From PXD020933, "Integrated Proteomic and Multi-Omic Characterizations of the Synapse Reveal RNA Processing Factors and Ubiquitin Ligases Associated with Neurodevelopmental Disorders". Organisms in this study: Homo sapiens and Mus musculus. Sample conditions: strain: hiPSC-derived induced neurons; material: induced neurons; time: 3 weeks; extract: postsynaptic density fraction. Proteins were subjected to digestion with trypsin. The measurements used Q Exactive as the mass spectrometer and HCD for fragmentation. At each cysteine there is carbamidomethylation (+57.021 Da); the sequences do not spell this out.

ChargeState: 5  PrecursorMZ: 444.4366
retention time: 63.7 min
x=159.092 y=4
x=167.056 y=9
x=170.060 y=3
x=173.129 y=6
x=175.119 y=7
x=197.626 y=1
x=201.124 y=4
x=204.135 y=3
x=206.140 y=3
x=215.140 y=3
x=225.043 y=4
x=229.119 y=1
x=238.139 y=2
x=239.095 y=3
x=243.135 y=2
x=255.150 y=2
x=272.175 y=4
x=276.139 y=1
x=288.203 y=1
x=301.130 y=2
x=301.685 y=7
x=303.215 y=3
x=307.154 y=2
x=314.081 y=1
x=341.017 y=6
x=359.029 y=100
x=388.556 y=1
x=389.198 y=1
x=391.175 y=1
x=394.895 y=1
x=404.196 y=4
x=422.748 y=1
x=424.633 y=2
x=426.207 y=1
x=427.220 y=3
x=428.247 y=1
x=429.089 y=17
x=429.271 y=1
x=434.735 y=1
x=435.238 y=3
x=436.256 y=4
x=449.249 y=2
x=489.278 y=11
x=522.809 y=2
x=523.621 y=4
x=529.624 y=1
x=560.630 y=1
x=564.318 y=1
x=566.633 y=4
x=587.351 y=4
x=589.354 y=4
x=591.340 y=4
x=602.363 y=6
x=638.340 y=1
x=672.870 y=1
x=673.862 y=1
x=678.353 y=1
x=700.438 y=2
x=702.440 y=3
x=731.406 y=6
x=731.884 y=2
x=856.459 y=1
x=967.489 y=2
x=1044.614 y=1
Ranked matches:
- M[Oxidation]KQVEELYHSLLELGEKR	near certain
Precursor mass error: +0.1 ppm
Matched intensity: 20%
Cleavages seen: 12 of 17
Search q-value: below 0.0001
Taxon: Homo sapiens
Precursor neutral mass: 2217.147 Da
Peak annotations: 175.119 (y1), 243.135 (b4-18^2+), 276.139 (b2), 301.685 (y5^2+), 303.215 (y2), 404.196 (b3), 422.748 (y7^2+), 489.278 (y4), 522.809 (y9^2+), 529.624 (y13^3+), 591.340 (y10^2+), 602.363 (y5), 672.870 (y11^2+), 731.406 (y6), 1044.614 (y9)